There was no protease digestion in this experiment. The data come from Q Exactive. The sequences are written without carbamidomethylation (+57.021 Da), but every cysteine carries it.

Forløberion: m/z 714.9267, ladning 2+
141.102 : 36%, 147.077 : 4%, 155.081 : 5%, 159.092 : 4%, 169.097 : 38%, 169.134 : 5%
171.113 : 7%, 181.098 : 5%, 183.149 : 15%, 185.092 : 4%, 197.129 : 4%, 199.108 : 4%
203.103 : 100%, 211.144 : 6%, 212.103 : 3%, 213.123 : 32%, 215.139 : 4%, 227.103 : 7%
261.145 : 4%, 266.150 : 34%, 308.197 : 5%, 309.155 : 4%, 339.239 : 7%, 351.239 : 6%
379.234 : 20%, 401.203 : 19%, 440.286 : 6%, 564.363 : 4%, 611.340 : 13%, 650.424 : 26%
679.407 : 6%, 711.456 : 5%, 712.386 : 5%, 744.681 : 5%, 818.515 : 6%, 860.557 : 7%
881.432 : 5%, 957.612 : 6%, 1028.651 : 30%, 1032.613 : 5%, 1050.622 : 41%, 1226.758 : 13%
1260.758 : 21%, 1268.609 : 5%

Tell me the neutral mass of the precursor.
The m/z less the proton mass (1.00728), all multiplied by 2, is 1427.839 Da.

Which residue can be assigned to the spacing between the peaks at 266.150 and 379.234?
The gap equals 113.084 and corresponds to leucine or isoleucine (L/I), which has a residue mass of 113.084.

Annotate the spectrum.
141.102,a2
169.097,b2
171.113,internal TP-CO
181.098,internal TP-H2O
183.149,internal PL-CO
185.092,y2-H2O
199.108,internal TP
203.103,y2
211.144,internal PL
266.150,b3
308.197,internal PPL
339.239,internal PIK
351.239,a4
379.234,b4
401.203,y4
440.286,internal PIKT
611.340,y6
650.424,internal PLPIKT
679.407,y13^2
712.386,y7
818.515,b8
1028.651,b10
1032.613,y10-H2O
1050.622,y10
1226.758,b12
1260.758,y12

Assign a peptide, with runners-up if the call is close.
APPLPIKTPIPTPS
Posterior probability: 99%

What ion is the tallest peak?
Identity of m/z 203.103: y2 - the last 2 residues (PS), charge 1+.

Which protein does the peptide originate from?
Low-density lipoprotein receptor-related protein 10 (Lrp10, Q7TQH7, Mus musculus), residues 613 to 626 (other genes whose proteins hold it: 2).

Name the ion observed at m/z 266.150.
The ion at m/z 266.150 is b3, corresponding to the first 3 residues (APP), charge 1+.

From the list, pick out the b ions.
b2, b3, b4, b8, b10 and b12.